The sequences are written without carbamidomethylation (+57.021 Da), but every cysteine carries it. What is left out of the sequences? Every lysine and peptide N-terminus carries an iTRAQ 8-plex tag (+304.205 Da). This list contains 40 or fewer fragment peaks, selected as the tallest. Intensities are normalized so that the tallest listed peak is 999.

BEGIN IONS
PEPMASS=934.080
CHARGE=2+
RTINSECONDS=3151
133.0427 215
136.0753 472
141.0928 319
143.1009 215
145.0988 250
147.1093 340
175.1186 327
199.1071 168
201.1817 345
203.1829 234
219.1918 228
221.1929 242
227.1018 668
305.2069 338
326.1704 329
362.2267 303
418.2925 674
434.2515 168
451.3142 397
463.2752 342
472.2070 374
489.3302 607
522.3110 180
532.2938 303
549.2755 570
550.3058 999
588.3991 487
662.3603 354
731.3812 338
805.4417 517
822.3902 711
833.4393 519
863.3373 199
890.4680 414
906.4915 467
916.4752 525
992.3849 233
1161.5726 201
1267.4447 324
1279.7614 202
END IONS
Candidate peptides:
1) IAVPDVQYLIK [40%]
Measured neutral mass: 1866.145 Da
Matched peaks: 451.31 [y1] | 1279.76 [y8] | 418.29 [b1] | 489.33 [b2] | 588.40 [b3] | 136.08 [Y immonium]

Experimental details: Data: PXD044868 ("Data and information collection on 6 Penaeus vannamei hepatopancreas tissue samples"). The sample originates from Penaeus vannamei. The sample: material: hepatopancreas; treatment: white spot syndrome virus infection; time: 12 h post infection. The proteins underwent trypsin digestion. The experiment used Q Exactive HF as its mass spectrometer.